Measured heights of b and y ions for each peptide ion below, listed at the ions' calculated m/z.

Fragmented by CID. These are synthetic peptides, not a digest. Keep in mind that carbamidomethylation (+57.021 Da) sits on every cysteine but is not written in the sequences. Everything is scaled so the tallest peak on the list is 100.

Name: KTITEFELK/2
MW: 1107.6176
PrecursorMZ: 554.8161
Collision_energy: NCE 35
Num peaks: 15
230.150 3 b2
260.197 34 y2
343.234 2 b3
389.239 2 y3
444.282 1 b4
481.763 2 b8²⁺
536.308 14 y4
573.324 6 b5
665.350 8 y5
720.393 3 b6
766.398 29 y6
849.435 50 b7
879.482 51 y7
962.519 30 b8
980.530 100 y8

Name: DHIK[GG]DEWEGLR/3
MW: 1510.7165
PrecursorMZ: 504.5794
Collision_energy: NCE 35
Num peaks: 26
175.119 9 y1
253.093 33 b2
288.203 8 y2
304.661 7 b4²⁺
330.677 21 y5²⁺
345.224 97 y3
362.175 11 b5²⁺
366.177 19 b3
395.198 8 y6²⁺
426.696 16 b6²⁺
452.712 5 y7²⁺
474.267 100 y4
519.736 25 b7²⁺
573.781 19 y8²⁺
584.257 39 b8²⁺
608.315 10 b4
612.768 4 b9²⁺
630.323 58 y9²⁺
660.346 43 y5
669.310 2 b10²⁺
698.852 17 y10²⁺
723.342 12 b5
789.389 6 y6
852.385 12 b6
904.416 5 y7
1038.464 2 b7

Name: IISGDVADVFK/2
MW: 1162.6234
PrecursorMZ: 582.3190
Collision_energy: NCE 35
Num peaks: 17
227.175 18 b2
294.181 3 y2
314.207 2 b3
393.250 3 y3
469.235 4 y9²⁺
486.256 2 b5
508.277 3 y4
525.777 3 y10²⁺
656.361 2 b7
678.382 5 y6
771.388 2 b8
793.409 2 y7
850.430 8 y8
870.457 3 b9
937.463 100 y9
1017.525 3 b10
1050.547 4 y10

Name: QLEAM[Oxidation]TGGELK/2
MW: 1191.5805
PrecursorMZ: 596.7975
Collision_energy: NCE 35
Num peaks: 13
242.150 12 b2
260.197 38 y2
371.193 12 b3
411.705 25 y8²⁺
446.261 25 y4
476.226 38 y9²⁺
503.282 75 y5
532.768 12 y10²⁺
604.330 100 y6
751.365 62 y7
822.403 75 y8
951.445 50 y9
1046.482 25 b10

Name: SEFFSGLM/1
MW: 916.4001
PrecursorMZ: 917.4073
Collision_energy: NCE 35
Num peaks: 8
364.150 5 b3
407.196 4 y4
511.219 6 b4
554.264 10 y5
598.251 10 b5
655.272 10 b6
701.333 16 y6
768.356 100 b7

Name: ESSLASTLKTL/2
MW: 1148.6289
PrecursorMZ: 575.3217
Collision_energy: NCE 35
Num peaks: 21
217.082 4 b2
233.150 72 y2
304.114 4 b3
361.245 40 y3
417.198 6 b4
423.768 2 y8²⁺
459.251 8 b9²⁺
467.284 8 y9²⁺
474.329 30 y4
488.235 22 b5
509.774 58 b10²⁺
510.800 38 y10²⁺
662.408 100 y6
676.315 6 b7
733.445 66 y7
789.399 40 b8
846.529 8 y8
917.494 68 b9
933.562 20 y9
1018.542 30 b10
1020.594 2 y10

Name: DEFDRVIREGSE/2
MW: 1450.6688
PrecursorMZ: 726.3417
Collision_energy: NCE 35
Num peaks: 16
245.077 2 b2
473.259 56 y8²⁺
507.172 2 b4
516.267 6 b8²⁺
530.773 2 y9²⁺
577.258 8 y5
580.788 7 b9²⁺
604.307 42 y10²⁺
609.299 3 b10²⁺
652.815 12 b11²⁺
663.273 11 b5
668.828 100 y11²⁺
690.342 7 y6
762.342 2 b6
789.410 8 y7
875.426 6 b7